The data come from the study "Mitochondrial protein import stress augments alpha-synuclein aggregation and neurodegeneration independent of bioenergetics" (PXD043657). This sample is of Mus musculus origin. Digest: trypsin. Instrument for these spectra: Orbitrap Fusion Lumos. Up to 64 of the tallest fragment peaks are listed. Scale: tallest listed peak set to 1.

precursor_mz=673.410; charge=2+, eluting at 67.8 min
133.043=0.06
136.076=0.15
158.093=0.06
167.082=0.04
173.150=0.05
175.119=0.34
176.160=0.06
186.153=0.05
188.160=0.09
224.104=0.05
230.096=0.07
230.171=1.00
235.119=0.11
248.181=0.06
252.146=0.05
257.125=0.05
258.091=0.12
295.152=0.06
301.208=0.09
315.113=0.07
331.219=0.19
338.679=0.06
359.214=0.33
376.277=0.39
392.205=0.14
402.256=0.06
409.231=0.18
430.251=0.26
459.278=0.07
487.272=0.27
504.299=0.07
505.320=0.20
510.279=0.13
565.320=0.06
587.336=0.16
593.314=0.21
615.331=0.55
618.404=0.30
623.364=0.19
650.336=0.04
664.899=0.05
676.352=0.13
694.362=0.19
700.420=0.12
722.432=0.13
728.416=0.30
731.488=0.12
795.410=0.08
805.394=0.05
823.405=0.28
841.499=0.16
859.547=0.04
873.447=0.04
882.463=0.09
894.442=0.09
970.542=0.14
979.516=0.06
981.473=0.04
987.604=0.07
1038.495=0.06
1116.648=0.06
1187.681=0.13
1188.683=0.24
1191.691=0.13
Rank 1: (+229.16)-EQQILEK(+229.16)
Confidence: firm
Share of listed intensity explained: 48%
Cleavages seen: 6 of 6
Stretches of unproven order: none
Identified fragments:
376.277	y1
505.320	y2
618.404	y3
731.488	y4
859.547	y5
987.604	y6
359.214	b1
487.272	b2
615.331	b3
728.416	b4
841.499	b5
970.542	b6
331.219	a1
459.278	a2
587.336	a3
700.420	a4
664.899	p-NH3 2+
230.171	tag ion